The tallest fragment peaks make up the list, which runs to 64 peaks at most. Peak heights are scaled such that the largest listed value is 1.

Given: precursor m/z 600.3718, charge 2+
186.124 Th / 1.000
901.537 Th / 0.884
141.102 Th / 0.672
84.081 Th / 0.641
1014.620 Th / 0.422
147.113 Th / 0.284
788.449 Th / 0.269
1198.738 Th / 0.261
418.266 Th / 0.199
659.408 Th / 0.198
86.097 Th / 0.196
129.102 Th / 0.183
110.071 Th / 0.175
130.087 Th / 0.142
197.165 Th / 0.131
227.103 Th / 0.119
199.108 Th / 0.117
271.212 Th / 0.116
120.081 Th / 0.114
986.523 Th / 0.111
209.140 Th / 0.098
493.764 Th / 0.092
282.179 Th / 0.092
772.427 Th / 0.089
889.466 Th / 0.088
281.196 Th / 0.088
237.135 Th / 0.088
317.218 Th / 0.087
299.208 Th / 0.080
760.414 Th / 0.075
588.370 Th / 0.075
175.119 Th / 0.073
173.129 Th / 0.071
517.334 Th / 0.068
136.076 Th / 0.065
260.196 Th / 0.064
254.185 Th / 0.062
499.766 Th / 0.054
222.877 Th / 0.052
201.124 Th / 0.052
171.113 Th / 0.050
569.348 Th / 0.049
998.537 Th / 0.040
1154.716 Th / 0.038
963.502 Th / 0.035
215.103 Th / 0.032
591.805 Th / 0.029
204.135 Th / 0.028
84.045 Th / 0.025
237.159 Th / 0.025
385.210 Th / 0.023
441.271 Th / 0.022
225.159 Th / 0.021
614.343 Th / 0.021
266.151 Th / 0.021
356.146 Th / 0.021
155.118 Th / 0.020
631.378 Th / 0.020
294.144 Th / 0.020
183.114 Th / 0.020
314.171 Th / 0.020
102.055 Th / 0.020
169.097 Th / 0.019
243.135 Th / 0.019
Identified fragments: 186.124 b1, 901.537 y9, 84.081 immonium K-NH3, 1014.620 y10, 147.113 y1, 788.449 y8, 418.266 y4, 659.408 y7, 86.097 immonium L/I, 129.102 y1-H2O, 130.087 y1-NH3, 271.212 a2, 282.179 b2-NH3, 281.196 b2-H2O, 317.218 y3, 299.208 b2, 588.370 y6, 173.129 internal VT-CO, 517.334 y5, 260.196 y2, 201.124 internal VT, 171.113 internal AV, 84.045 immonium E-H2O, 385.210 internal LEAA, 183.114 internal VT-H2O, 314.171 internal LEA, 102.055 immonium E, 243.135 internal LE
Putative peptide: [+57.0215]-KLLEAAVTGLK
Assignment confidence: moderate
Next best: K[+57.0215]LLEAAVTGLK (very weak)
Precursor neutral mass: 1198.729 Da

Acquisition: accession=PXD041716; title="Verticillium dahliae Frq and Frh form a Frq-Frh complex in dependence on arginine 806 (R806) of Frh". Sampled organism(s): Verticillium dahliae JR2. Conditions of this sample: strain: JR2; material: mycelium; medium: simulated xylem medium; time: 2 days; extract: GFP pull-down eluate. Digested with trypsin. What were the spectra measured on? Q Exactive HF. Multiply charged fragments may be listed at their singly charged m/z, since the data were charge-deconvoluted.